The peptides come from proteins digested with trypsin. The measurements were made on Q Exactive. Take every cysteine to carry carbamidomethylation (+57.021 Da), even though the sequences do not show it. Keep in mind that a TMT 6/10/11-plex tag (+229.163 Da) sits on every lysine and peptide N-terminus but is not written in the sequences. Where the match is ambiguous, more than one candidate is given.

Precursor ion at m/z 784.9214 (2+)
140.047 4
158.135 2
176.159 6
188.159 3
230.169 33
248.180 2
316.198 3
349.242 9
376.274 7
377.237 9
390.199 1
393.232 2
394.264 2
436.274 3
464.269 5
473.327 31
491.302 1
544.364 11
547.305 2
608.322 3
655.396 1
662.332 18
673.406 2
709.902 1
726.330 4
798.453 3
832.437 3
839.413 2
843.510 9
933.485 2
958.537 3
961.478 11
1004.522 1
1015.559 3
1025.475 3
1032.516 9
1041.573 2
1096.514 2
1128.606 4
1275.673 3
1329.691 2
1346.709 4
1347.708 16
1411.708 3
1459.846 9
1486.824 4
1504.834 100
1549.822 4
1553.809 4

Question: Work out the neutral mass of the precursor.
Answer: Taking the proton mass 1.00728 off the m/z and then multiplying by 2 gives 1567.828 Da.

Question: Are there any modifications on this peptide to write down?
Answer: Yes, list oxidation on M3.

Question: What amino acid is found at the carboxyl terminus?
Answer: K = lysine.

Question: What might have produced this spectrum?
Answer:
1. FSM(ox)DIGEAPK 99%

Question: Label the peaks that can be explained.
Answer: [(376.274, "y1"), (473.327, "y2"), (544.364, "y3"), (673.406, "y4"), (843.510, "y6"), (958.537, "y7"), (377.237, "b1"), (464.269, "b2"), (726.330, "b4"), (839.413, "b5"), (1025.475, "b7"), (1096.514, "b8"), (655.396, "y4-H2O"), (1041.573, "y8-CH4SO"), (1128.606, "y9-CH4SO"), (547.305, "b3-CH4SO"), (662.332, "b4-CH4SO"), (832.437, "b6-CH4SO"), (961.478, "b7-CH4SO"), (1032.516, "b8-CH4SO"), (349.242, "a1"), (436.274, "a2"), (230.169, "cleaved tag")]

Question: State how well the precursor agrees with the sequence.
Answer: Error in ppm: -2.5 (calculated m/z 784.9234).